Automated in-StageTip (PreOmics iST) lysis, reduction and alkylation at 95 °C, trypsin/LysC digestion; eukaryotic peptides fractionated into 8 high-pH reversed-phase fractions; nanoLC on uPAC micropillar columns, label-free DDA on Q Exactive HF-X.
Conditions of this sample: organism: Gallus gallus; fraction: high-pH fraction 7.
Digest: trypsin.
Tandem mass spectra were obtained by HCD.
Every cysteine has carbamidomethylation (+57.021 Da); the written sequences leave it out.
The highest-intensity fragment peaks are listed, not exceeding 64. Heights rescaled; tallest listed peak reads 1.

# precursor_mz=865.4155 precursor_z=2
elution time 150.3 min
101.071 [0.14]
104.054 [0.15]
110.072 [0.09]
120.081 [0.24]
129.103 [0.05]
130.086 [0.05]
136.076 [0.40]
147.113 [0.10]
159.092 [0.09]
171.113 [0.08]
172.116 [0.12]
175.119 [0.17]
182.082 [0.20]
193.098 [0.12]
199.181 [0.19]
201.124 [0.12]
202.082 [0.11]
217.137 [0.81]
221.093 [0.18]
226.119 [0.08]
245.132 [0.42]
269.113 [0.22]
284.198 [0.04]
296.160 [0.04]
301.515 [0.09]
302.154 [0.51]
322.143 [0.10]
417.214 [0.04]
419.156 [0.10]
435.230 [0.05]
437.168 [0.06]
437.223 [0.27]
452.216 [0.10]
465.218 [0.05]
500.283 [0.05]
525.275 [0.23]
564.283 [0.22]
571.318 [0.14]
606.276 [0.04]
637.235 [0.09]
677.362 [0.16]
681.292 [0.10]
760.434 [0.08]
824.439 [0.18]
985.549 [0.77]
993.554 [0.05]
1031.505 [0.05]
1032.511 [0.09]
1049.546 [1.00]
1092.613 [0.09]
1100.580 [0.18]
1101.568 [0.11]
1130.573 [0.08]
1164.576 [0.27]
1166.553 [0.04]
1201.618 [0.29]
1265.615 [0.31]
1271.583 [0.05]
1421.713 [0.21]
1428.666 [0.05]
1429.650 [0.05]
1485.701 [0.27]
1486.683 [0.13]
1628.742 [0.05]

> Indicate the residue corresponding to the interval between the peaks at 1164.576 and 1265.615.
Peak-to-peak difference 101.039; matches threonine (T), residue mass 101.048.

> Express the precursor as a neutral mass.
1728.816 Da; that is (m/z − 1.00728) times 2.

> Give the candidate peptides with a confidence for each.
MLGYTDPQFIELM[+15.9949]R
Conf.: 0.99

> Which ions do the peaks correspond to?
1049.546 y8
217.137 a2
985.549 y8-CH4SO
302.154 b3
245.132 b2
136.076 Y immonium
1265.615 y10
1201.618 y10-CH4SO
1485.701 y12
1164.576 y9
437.223 a4
120.081 F immonium
525.275 y8^2
564.283 y4
1421.713 y12-CH4SO
221.093 int(GY)
1100.580 y9-CH4SO
824.439 y6
175.119 y1
677.362 y5
104.054 M immonium
101.071 Q immonium
193.098 int(GY-CO)
681.292 b6
322.143 int(GYT)
1032.511 y8-NH3
760.434 y6-CH4SO
226.119 int(PQ)
171.113 int(LG)
437.168 int(GYTD)
465.218 b4
500.283 y4-CH4SO
1428.666 y11
1166.553 b10

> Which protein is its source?
Citrate synthase (CS, A0A8V1A0Y3, Gallus gallus), residues 247 to 260.